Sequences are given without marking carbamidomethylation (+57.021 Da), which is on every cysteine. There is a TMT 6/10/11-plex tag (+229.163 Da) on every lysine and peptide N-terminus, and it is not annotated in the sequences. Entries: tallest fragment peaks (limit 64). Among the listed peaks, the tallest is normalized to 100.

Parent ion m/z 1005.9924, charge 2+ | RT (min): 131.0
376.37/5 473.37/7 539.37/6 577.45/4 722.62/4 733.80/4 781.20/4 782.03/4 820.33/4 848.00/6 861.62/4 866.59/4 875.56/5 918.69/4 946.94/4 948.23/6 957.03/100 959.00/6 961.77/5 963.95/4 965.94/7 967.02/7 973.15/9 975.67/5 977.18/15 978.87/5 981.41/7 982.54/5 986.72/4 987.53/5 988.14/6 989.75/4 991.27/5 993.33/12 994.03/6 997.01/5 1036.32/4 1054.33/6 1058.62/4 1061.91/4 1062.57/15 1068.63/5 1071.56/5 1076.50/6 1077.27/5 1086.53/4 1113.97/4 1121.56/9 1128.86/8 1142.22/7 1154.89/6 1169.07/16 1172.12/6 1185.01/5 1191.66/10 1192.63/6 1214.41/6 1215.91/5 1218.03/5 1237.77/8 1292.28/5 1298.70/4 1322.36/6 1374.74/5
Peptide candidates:
1) SMEVLSVTDGGS[+79.9663]PVPAR (confidence 99%)
Modifications: phosphorylation on S12
Calculated monoisotopic mass: 2009.9696 Da
Precursor mass error: +0.3 ppm
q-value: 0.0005
Protein's organism: Mus musculus
Measured neutral mass: 2009.970 Da
Fragment matches:
376.37/5 [none] 473.37/7 [none] 539.37/6 [y5] 577.45/4 [b3] 722.62/4 [y8-H3PO4] 733.80/4 [none] 781.20/4 [none] 782.03/4 [none] 820.33/4 [y8] 848.00/6 [none] 861.62/4 [none] 866.59/4 [none] 875.56/5 [none] 918.69/4 [none] 946.94/4 [none] 948.23/6 [none] 957.03/100 [parent-H3PO4++] 959.00/6 [none] 961.77/5 [none] 963.95/4 [none] 965.94/7 [none] 967.02/7 [none] 973.15/9 [none] 975.67/5 [b7] 977.18/15 [none] 978.87/5 [none] 981.41/7 [none] 982.54/5 [none] 986.72/4 [none] 987.53/5 [none] 988.14/6 [none] 989.75/4 [none] 991.27/5 [none] 993.33/12 [none] 994.03/6 [none] 997.01/5 [none] 1036.32/4 [none] 1054.33/6 [none] 1058.62/4 [b8-H2O] 1061.91/4 [none] 1062.57/15 [none] 1068.63/5 [none] 1071.56/5 [none] 1076.50/6 [b8] 1077.27/5 [none] 1086.53/4 [none] 1113.97/4 [none] 1121.56/9 [none] 1128.86/8 [none] 1142.22/7 [none] 1154.89/6 [none] 1169.07/16 [none] 1172.12/6 [none] 1185.01/5 [none] 1191.66/10 [b9] 1192.63/6 [b9 isotope] 1214.41/6 [none] 1215.91/5 [none] 1218.03/5 [none] 1237.77/8 [y13-H3PO4] 1292.28/5 [none] 1298.70/4 [none] 1322.36/6 [none] 1374.74/5 [b12-H3PO4]

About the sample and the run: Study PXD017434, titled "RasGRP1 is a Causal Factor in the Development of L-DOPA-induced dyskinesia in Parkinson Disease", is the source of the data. Sample organism: Mus musculus. Sample details: material: striatum; treatment: L-DOPA; extract: phosphopeptide enrichment (Fe-NTA). The digestion used trypsin. For these measurements the instrument was Orbitrap Fusion and fragmentation was done by CID. Fragment m/z values are accurate only to about 0.5.